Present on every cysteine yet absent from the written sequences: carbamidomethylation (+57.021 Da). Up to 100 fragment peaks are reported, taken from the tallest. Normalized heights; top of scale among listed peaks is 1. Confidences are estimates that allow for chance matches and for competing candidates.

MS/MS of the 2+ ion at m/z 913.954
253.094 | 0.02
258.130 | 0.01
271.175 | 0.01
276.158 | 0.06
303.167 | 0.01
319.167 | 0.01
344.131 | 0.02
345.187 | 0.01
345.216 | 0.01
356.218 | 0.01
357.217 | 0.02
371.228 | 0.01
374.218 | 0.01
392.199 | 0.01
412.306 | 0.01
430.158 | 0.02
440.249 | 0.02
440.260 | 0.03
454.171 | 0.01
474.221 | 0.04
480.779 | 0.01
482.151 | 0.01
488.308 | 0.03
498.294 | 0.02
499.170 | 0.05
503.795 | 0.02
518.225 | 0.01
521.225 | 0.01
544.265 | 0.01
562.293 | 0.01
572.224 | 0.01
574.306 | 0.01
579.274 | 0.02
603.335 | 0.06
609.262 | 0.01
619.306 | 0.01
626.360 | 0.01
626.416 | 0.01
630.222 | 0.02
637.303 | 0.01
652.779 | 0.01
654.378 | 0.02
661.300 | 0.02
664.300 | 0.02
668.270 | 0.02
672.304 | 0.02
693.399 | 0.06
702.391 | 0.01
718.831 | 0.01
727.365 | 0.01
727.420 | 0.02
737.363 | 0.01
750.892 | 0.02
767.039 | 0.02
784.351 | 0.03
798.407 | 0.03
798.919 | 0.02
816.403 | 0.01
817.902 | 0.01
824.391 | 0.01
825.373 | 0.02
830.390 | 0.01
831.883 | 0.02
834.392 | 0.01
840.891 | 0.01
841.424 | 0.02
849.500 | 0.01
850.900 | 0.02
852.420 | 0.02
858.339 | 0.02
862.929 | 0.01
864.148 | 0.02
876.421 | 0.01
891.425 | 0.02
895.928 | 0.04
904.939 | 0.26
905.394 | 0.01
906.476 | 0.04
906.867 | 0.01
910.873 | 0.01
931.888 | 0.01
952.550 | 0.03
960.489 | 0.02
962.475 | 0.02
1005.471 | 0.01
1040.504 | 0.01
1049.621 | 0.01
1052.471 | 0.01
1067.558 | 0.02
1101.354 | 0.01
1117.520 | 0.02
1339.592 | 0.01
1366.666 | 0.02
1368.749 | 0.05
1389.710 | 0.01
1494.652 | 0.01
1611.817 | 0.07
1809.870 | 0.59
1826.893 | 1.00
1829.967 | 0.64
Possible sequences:
#1 QSNEGMIDHIVDLVEK (confidence 99%)
Elemental formula: C77H127N21O28S; Theoretical neutral mass: 1825.8880 Da; Matched intensity: 40%; Backbone bonds with an ion: 8 of 15; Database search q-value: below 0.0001; Stretches of unproven order: Q1-S2, N3-I7, H9-I10, L13-V14
Annotation: 276.16: y2; 488.31: y4; 603.34: y5; 702.39: y6; 952.55: y8; 1067.56: y9; 1611.82: y14; 1339.59: b12; 840.89: b15(2+); 357.22: y3-H2O; 841.42: y15-NH3(2+); 499.17: b5-NH3; 630.22: b6-NH3; 858.34: b8-NH3; 661.30: b12-H2O(2+); 831.88: b15-H2O(2+); 904.94: precursor-H2O(2+); 1826.89: precursor

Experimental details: Material from Caulobacter vibrioides NA1000 was analysed. Enzyme: trypsin. Source instrument: timsTOF Pro.